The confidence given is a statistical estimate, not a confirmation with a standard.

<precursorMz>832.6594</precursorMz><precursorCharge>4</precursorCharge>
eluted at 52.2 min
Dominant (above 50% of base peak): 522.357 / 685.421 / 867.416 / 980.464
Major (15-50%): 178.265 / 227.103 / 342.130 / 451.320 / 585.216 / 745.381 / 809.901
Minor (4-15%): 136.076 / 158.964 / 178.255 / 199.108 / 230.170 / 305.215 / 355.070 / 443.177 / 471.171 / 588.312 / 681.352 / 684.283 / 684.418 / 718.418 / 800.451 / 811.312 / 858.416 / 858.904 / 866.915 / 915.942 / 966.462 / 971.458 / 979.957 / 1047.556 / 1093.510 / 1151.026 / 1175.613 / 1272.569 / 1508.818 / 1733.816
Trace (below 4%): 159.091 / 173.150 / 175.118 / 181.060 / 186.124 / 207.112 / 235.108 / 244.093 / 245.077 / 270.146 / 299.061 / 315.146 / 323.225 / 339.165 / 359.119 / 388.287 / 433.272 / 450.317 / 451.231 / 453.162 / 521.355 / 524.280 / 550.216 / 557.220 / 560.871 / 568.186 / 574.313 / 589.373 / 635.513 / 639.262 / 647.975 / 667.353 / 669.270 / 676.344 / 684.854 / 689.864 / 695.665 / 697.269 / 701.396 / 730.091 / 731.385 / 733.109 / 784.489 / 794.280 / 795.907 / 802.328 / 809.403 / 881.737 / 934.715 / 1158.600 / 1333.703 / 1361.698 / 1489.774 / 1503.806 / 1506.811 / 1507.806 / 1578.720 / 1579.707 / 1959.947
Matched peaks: y1 +K[TMTpro] 451.320 | y2 +A 522.357 | y3 +Y 685.421 | y4 +V 784.489 | y9++ 684.854 | b1 +[TMTpro]-Q 433.272 | b2 +R 589.373 | b3 +E 718.418 | b6 +PTM 1047.556 | b6++ 524.280 | b7 +Q 1175.613 | b7++ 588.312 | b8 +W 1361.698 | b8++ 681.352 | b9++ +Q 745.381 | b10++ +E 809.901 | b11 +D 1733.816 | b11++ 867.416 | b12++ +P 915.942 | b13++ +E 980.464 | b15++ +PE 1093.510 | b16++ +D 1151.026 | b18++ +EN 1272.569 | y9-NH3++ 676.344 | b3-NH3 701.396 | b7-NH3 1158.600 | b11-H2O++ 858.416 | b11-NH3++ 858.904 | b13-H2O++ 971.458 | a8 1333.703 | int(PT) 199.108 | int(YA-CO) 207.112 | int(EP) 227.103 | int(YA) 235.108 | int(EN) 244.093 | int(ED) 245.077 | int(QW) 315.146 | int(EDP) 342.130 | int(DEN) 359.119 | int(EDPE) 471.171 | int(PEDEN) 585.216 | int(PEDENV) 684.283 | int(PEPEDE) 697.269 | imm. Y 136.076 | imm. W 159.091 | tag ion 305.215
Rank 1: [TMTpro]-QREPTMQWQEDPEPEDENVYAK[TMTpro]
Assignment confidence: confident
Elemental formula: C132[13C]14H221N33[15N]4O49S | Precursor mass error: +2.2 ppm | Bond coverage: 17 of 21 | Protein: NADH dehydrogenase [ubiquinone] 1 beta subcomplex subunit 11, mitochondrial (Ndufb11, O09111) | Protein positions: 46-67 | Organism: Mus musculus | Measured neutral mass: 3326.608 Da | Order not fixed by the main ion series: P4-M6, P14-E15, E17-N18

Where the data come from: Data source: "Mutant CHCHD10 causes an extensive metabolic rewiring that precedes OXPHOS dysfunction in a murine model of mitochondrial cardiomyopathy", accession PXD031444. The sample was taken from Mus musculus. Conditions of this sample: material: heart. Peptides were generated by digestion with trypsin. The instrument was Orbitrap Fusion Lumos, and the fragmentation method was HCD.